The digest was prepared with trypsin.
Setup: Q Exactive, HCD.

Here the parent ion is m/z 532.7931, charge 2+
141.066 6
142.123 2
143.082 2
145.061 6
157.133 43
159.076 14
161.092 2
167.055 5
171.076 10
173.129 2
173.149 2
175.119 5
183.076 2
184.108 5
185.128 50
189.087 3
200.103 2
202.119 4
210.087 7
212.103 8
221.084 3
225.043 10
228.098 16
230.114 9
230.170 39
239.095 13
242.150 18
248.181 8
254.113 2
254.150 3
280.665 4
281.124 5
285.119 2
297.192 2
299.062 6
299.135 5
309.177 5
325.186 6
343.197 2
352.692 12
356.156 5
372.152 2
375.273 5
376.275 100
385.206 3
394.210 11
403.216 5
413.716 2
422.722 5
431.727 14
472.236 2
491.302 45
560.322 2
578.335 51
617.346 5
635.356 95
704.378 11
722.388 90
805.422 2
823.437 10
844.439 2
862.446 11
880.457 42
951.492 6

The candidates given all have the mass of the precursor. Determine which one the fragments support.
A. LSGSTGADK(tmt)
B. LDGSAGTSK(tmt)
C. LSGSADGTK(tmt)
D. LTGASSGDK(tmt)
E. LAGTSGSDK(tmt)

Selected: E, LAGTSGSDK(tmt).

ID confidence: firm
Peak labels:
376.275 y1
491.302 y2
578.335 y3
635.356 y4
722.388 y5
823.437 y6
880.457 y7
951.492 y8
185.128 b2
242.150 b3
343.197 b4
560.322 y3-18
617.346 y4-18
309.177 y4-18^2
704.378 y5-18
352.692 y5-18^2
805.422 y6-18
403.216 y6-18^2
862.446 y7-18
431.727 y7-18^2
325.186 b4-18
157.133 a2
141.066 int GT-18
145.061 int SG
159.076 int GT
161.092 int TS-28
171.076 int TS-18
189.087 int TS
212.103 int AGT-18
230.114 int AGT
230.170 whole tag